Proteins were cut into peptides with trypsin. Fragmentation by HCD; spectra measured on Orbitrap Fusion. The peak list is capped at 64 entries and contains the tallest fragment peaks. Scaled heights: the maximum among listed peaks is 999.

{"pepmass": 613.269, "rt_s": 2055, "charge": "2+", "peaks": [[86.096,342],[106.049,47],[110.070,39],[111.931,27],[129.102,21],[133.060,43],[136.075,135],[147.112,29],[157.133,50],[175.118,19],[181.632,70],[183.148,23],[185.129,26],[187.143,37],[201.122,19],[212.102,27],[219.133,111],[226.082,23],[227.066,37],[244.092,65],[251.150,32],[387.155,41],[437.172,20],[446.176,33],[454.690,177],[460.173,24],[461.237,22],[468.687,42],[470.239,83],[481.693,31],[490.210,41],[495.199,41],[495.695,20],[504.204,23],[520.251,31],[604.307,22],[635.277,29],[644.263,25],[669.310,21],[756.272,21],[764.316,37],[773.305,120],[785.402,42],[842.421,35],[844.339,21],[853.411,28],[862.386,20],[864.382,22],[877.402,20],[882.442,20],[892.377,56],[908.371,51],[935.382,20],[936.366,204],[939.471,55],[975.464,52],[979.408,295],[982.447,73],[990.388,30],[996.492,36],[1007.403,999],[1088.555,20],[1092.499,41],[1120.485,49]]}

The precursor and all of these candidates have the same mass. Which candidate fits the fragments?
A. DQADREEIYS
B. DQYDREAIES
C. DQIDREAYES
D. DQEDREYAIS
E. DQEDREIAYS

Candidate D: DQEDREYAIS.

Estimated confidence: almost certain, 99%
Identified fragments:
1007.403	b8
86.096	L/I immonium
979.408	a8
936.366	b7
136.075	Y immonium
773.305	b6
219.133	y2
982.447	y8
244.092	b2
908.371	a7
157.133	AI-CO internal
1120.485	b9
106.049	y1
468.687	b7++
1092.499	y9-H2O
387.155	b6++
495.199	b8-H2O++
227.066	b2-NH3
520.251	REYA internal
990.388	b8-NH3
853.411	y7
185.129	AI internal
644.263	b5
460.173	b7-NH3++
504.204	b8++
226.082	b2-H2O
756.272	b6-NH3
495.695	b8-NH3++
201.122	y2-H2O